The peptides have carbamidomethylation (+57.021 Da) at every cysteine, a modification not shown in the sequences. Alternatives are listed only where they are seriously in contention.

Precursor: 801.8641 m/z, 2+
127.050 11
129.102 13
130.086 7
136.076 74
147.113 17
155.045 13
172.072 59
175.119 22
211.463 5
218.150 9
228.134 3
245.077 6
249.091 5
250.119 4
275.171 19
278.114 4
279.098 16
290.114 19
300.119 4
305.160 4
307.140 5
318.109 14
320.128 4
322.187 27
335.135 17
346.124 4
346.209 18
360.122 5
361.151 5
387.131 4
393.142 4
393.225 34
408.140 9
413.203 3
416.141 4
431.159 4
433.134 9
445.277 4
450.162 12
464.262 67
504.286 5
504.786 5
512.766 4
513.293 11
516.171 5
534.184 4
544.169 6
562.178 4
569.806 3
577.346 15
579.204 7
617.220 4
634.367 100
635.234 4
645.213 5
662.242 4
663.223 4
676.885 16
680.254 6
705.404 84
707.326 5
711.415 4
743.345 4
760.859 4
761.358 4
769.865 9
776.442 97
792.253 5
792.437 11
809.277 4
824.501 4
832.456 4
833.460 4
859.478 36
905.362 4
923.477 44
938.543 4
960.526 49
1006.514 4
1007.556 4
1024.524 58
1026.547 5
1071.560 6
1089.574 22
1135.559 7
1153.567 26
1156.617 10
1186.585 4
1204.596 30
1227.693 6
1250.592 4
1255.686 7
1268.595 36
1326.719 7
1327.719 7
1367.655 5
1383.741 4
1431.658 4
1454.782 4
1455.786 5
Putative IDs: {"GNYDETM(ox)AAGIAAFR": 0.99}
PTMs: oxidation on M7
Chemical formula: C68H103N19O24S
Monoisotopic mass: 1601.7144 Da
Precursor mass error: -0.5 ppm
Matched intensity: 76%
Cleavages seen: 13 of 14
Source protein: sn-glycerol-3-phosphate-binding periplasmic protein UgpB (ugpB, Q0K995)
Position in protein: 64-78
Precursor neutral mass: 1601.714 Da
Identified fragments:
136.08	immonium Y
155.05	b2-NH3
172.07	b2
175.12	y1
245.08	int DE
249.09	int TM(ox)
250.12	int NY-CO
278.11	int NY
279.10	int YD
305.16	y2-NH3
307.14	a3
318.11	b3-NH3
320.13	int TM(ox)A
322.19	y2
335.14	b3
346.12	int DET
393.14	int NYD
393.23	y3
408.14	int YDE
433.13	b4-NH3
450.16	b4
464.26	y4
512.77	y10 2+
562.18	b5-NH3
577.35	y5
579.20	b5
634.37	y6
662.24	b6-H2O
663.22	b6-NH3
680.25	b6
705.40	y7
707.33	y13-H2O 2+
769.87	precursor-CH4SO 2+
776.44	y8
809.28	b7-H2O
859.48	y9-CH4SO
905.36	b9-CH4SO
923.48	y9
960.53	y10-CH4SO
1006.51	y10-H2O
1024.52	y10
1089.57	y11-CH4SO
1135.56	y11-H2O
1153.57	y11
1204.60	y12-CH4SO
1250.59	y12-H2O
1268.60	y12
1367.66	y13-CH4SO
1431.66	y13
Likely also present: RLVEVNINSMVAGAK, charge 2, m/z 800.95; its peaks: y1 147.11, y2 218.15, y3 275.17, y4 346.21, y5 445.28, b6 711.42, b7 824.50, b8 938.54, b10 1156.62, b11 1255.69, b12 1326.72, b13 1383.74, b14 1454.78

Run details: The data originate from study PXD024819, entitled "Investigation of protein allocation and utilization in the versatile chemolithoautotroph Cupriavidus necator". The sample was taken from Cupriavidus necator H16. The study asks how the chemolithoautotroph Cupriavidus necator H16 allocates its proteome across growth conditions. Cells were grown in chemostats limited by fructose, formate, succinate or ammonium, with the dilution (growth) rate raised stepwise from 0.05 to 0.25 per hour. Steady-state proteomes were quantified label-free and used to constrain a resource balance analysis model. Sample conditions: strain: H16 (DSM 428); genome: GCA_000009285.2; material: whole cells; setting: chemostat steady state; medium: minimal medium, ammonium limitation (fructose carbon source); dilution rate: 0.25 per hour. Proteolytic enzyme: trypsin. Setup: Q Exactive HF, HCD.